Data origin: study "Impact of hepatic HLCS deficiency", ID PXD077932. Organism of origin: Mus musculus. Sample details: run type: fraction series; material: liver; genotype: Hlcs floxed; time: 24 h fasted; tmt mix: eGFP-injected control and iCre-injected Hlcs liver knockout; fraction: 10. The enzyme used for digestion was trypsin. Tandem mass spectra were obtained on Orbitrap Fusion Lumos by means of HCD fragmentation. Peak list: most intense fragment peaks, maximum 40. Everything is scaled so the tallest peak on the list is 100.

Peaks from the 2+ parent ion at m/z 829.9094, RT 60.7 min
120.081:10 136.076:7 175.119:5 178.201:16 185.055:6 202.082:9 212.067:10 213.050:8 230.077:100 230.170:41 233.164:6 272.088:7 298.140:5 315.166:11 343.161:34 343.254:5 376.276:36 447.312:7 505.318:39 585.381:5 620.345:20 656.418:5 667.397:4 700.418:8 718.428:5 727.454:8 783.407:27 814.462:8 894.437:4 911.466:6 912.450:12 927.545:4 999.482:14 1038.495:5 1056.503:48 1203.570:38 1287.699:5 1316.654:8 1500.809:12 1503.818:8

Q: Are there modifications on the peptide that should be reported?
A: Yes, a TMT 6/10/11-plex tag on K12.

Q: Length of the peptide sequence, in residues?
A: Number of residues: 12.

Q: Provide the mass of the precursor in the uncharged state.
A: 1657.804 Da, obtained as 2 × (m/z − 1.00728).

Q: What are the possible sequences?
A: DNILFGSEYDEK[+229.1629] - secure

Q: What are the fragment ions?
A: 230.077 -> b2; 1056.503 -> y7; 230.170 -> intact tag; 505.318 -> y2; 1203.570 -> y8; 376.276 -> y1; 343.161 -> b3; 783.407 -> y4; 620.345 -> y3; 999.482 -> y6; 912.450 -> y5; 315.166 -> a3; 212.067 -> b2-H2O; 120.081 -> immonium F; 202.082 -> a2; 1316.654 -> y9; 213.050 -> b2-NH3; 136.076 -> immonium Y; 1038.495 -> y7-H2O; 894.437 -> y5-H2O

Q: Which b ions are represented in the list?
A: b2 and b3.

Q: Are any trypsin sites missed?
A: No missed sites.

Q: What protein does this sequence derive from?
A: ATP-binding cassette sub-family C member 2 (Abcc2, Q8VI47), residues 715 to 726 (shared; other genes: 1).

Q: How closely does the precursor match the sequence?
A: The calculated value is m/z 829.9092, and the resulting error is +0.3 ppm.